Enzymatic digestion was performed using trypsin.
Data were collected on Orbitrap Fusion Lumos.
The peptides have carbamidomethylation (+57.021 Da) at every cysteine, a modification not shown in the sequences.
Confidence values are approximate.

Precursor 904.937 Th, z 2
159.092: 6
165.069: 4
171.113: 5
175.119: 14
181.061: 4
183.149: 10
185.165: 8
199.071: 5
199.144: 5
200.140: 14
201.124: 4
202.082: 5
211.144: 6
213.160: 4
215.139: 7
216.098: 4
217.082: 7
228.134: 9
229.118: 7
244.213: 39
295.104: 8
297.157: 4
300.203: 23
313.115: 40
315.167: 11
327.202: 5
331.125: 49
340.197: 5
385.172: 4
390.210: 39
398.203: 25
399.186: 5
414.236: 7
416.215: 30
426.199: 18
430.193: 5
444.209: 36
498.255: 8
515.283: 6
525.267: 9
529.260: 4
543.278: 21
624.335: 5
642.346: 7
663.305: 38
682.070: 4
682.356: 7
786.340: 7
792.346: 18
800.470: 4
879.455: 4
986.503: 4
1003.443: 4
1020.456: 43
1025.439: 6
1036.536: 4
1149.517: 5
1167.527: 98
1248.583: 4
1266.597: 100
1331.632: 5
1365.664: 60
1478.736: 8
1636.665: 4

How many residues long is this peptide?
Residues: 17.

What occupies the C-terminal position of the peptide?
Arginine [R].

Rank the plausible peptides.
1. ESNIVVFDLEGTDGSAR [almost certain, 99%]

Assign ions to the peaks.
175.12 -> y1; 185.17 -> internal IV-CO; 199.07 -> b2-H2O; 199.14 -> internal VV; 200.14 -> internal NI-CO; 201.12 -> internal DL-CO; 202.08 -> internal SN; 213.16 -> internal IV; 216.10 -> internal GSA; 217.08 -> b2; 228.13 -> internal NI; 229.12 -> internal DL; 297.16 -> internal SNI-H2O; 313.12 -> b3-H2O; 315.17 -> internal SNI; 327.20 -> internal NIV; 331.13 -> b3; 390.21 -> y4; 414.24 -> internal SNIV; 416.22 -> a4; 426.20 -> b4-H2O; 444.21 -> b4; 515.28 -> a5; 525.27 -> b5-H2O; 543.28 -> b5; 624.34 -> b6-H2O; 642.35 -> b6; 663.31 -> y7; 792.35 -> y8; 1020.46 -> y10; 1149.52 -> y11-H2O; 1167.53 -> y11; 1248.58 -> y12-H2O; 1266.60 -> y12; 1365.66 -> y13; 1478.74 -> y14